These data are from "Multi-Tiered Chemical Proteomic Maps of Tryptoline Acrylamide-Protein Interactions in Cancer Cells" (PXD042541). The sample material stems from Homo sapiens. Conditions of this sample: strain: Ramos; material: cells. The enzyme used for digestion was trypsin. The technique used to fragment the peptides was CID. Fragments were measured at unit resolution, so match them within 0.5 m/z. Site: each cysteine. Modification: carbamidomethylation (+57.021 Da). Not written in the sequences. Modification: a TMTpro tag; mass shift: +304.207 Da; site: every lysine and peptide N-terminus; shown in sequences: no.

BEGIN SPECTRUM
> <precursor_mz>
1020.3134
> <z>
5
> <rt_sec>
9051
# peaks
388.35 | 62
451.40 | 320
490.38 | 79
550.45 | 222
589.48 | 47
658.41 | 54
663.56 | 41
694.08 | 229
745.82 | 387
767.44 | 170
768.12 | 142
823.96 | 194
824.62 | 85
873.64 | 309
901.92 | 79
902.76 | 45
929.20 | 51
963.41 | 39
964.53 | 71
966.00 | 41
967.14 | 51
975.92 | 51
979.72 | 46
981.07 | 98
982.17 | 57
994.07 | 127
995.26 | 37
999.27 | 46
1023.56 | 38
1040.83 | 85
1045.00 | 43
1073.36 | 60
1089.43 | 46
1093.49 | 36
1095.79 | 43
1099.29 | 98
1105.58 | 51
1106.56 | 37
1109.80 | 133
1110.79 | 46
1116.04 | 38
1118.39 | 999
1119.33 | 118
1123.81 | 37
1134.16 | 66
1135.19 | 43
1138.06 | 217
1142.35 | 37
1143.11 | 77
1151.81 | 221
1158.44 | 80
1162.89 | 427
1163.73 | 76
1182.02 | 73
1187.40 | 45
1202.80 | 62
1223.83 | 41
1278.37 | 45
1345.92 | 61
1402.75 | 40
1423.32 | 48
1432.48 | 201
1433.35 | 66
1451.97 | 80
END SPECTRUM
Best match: QFSENIYEAFLVGKPSDCTLASAQCNEYSEEEELVK
Estimated probability: 0.90
Modifications: only the fixed ones; Calculated mass: 5096.5093 Da; Precursor error: +4.2 ppm; Matched intensity: 42%; Backbone bonds with an ion: 12 of 35; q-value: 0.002; Protein's organism: Homo sapiens; Residues the ladder does not order: Q1-I6, Y7-A9, P15-C18, T19-A23, Q24-E33
What each peak is: 451.40 y1, 550.45 y2, 663.56 y3, 694.08 b9^2+, 767.44 b10^2+, 823.96 b11^2+, 873.64 b12^2+, 981.07 y13^2+, 1023.56 b6, 1099.29 y23^3+, 1118.39 b14^2+ or y24^3+, 1202.80 y18^2+, 1432.48 y22^2+